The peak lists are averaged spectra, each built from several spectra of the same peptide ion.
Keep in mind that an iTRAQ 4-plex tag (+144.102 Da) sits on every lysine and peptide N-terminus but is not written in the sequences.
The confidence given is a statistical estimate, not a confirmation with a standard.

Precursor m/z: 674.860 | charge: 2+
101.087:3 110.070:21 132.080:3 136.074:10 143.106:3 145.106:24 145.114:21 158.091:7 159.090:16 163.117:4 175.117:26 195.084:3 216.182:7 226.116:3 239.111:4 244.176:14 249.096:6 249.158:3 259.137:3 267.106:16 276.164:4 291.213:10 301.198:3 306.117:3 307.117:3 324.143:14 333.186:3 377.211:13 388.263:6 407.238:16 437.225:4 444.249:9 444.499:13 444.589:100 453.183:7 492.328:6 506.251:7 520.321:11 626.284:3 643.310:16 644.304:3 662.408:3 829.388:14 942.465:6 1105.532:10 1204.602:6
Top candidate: VYLWHETTR, almost certain
PTMs: only the fixed ones | Theoretical neutral mass: 1347.7057 Da | Backbone bonds with an ion: 8 of 8 | Protein's organism: Arabidopsis thaliana | Order taken from the database: none
Annotation:
- 110.070: imm(H)
- 136.074: imm(Y)
- 145.106: tag ion
- 158.091: y1-NH3
- 159.090: imm(W)
- 175.117: y1
- 216.182: a1
- 239.111: internal HE-CO
- 244.176: b1
- 249.096: internal HE-H2O
- 259.137: y2-NH3
- 267.106: internal HE
- 276.164: y2
- 324.143: internal WH
- 377.211: y3
- 407.238: b2
- 437.225: internal LWH
- 453.183: internal WHE
- 492.328: a3
- 506.251: y4
- 520.321: b3
- 626.284: y5-NH3
- 643.310: y5
- 644.304: y5 isotope
- 829.388: y6
- 942.465: y7
- 1105.532: y8

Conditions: Source organism: Arabidopsis thaliana. For these spectra the fragmentation method was HCD.